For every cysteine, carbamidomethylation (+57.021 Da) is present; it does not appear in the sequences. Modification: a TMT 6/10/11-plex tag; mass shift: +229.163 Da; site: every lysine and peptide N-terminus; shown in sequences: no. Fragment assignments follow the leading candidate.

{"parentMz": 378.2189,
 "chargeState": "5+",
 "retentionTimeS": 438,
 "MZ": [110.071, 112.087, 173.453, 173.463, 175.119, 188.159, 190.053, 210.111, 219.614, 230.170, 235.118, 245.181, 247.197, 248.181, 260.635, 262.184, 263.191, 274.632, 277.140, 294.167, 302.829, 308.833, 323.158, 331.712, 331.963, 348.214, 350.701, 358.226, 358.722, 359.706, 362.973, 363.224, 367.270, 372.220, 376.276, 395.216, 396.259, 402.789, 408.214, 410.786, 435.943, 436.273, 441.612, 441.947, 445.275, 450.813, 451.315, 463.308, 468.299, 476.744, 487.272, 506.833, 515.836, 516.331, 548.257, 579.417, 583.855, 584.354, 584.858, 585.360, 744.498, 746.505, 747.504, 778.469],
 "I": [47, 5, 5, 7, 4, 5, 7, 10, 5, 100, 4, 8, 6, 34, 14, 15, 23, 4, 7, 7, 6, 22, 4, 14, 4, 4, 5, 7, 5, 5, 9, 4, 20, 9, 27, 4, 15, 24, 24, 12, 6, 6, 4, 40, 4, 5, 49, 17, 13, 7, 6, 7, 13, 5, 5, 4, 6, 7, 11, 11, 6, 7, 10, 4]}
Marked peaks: immonium H (110.071) | immonium R-NH3 (112.087) | whole tag (230.170) | b4++ (350.701) | b1 (358.226) | y1 (376.276) | b5++ (408.214) | y3++ (410.786) | y2 (463.308) | y4++ (468.299) | b6++ (476.744) | b2 (487.272)
Sequences that fit: {"QEGRDHDKSK": 0.99}
Formula: C71[13C]12H138N21[15N]3O25 | Theoretical neutral mass: 1886.0579 Da | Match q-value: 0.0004 | Residues whose order the peaks leave open: G3-R4

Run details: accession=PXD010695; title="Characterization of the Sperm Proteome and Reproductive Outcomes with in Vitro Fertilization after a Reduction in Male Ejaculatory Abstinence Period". Species of origin: Homo sapiens. Recorded for this sample: material: sperm from semen; clinical group: normal. Peptides were produced with trypsin as the protease. MS2 spectra: HCD, acquired on Orbitrap Fusion.